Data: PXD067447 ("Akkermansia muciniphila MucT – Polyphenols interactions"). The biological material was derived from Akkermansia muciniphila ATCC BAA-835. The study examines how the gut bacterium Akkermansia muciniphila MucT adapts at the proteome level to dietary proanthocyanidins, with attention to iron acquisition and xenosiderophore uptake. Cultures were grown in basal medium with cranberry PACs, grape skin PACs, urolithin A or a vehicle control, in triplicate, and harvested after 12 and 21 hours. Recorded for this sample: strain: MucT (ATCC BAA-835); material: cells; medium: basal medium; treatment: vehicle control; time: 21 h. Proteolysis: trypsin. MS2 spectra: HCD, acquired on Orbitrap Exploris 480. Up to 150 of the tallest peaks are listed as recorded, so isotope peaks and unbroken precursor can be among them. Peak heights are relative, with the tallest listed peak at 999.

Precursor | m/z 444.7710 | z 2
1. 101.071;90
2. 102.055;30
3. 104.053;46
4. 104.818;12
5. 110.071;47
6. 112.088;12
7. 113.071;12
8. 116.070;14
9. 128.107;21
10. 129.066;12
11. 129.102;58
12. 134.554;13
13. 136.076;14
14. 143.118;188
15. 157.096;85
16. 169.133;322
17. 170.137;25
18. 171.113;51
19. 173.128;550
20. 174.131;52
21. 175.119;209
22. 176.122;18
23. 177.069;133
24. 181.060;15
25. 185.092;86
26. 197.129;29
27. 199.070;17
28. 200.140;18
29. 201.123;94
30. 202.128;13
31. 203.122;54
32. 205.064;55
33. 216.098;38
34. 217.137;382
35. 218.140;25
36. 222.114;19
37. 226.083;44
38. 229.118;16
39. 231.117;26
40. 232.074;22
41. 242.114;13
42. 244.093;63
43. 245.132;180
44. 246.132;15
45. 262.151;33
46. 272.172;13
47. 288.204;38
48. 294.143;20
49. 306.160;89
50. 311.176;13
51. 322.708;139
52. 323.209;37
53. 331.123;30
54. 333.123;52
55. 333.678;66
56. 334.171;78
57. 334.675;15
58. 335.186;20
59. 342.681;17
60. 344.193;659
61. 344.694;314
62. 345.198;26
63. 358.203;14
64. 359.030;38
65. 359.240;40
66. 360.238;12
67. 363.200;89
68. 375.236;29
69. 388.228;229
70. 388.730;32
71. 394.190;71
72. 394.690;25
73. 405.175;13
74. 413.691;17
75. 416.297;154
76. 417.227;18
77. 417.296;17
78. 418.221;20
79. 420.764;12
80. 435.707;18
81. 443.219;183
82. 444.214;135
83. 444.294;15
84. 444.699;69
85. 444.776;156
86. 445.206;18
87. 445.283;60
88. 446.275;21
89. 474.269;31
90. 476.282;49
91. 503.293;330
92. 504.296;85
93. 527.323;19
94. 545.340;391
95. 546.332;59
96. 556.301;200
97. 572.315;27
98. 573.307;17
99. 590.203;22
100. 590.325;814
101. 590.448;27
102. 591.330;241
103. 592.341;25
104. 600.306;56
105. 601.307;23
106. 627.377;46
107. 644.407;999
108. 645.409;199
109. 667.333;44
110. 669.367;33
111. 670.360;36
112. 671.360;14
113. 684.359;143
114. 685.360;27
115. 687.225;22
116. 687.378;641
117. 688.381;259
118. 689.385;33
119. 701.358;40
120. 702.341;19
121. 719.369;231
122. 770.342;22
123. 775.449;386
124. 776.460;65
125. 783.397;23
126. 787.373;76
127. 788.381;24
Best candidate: LMVEKLR
How sure: firm
PTMs: none; Theoretical neutral mass: 887.5263 Da; Precursor mass error: +1.3 ppm; Matched intensity: 29%; Backbone bonds with an ion: 6 of 6; From protein: Nudix hydrolase domain-containing protein (Amuc_0467, B2UNT5); Neutral mass: 887.527 Da
Assignments: 175.119 -> y1; 288.204 -> y2; 416.297 -> y3; 545.340 -> y4; 644.407 -> y5; 322.708 -> y5^2+; 775.449 -> y6; 388.228 -> y6^2+; 245.132 -> b2; 627.377 -> y5-NH3; 217.137 -> a2; 102.055 -> imm. E; 104.053 -> imm. M; 112.088 -> imm. R-NH3; 176.122 -> y1 M+1; 218.140 -> a2 M+1; 246.132 -> b2 M+1; 323.209 -> y5^2+ M+1; 388.730 -> y6^2+ M+1; 417.296 -> y3 M+1; 645.409 -> y5 M+1
Probably mixed in: GIENITSR (2+), giving 171.113 -> b2; 262.151 -> y2; 363.200 -> y3; 476.282 -> y4; 590.325 -> y5; 719.369 -> y6